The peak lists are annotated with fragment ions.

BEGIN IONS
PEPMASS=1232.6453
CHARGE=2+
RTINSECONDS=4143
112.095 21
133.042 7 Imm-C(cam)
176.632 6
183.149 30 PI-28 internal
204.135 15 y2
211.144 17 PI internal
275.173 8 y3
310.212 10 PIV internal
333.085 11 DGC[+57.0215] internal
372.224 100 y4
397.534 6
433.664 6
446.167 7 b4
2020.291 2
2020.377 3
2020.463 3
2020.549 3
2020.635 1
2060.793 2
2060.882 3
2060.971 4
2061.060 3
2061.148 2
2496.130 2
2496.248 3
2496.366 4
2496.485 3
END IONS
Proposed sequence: IDGC[+57.0215]PIVAINEQLDLAAAEVPAGK
ID confidence: 60%
Close rivals: something else - 40%

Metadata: Experimental condition: organism: Treponema pedis; material: cell pellet. The digestion used trypsin. Which instrument? Q Exactive.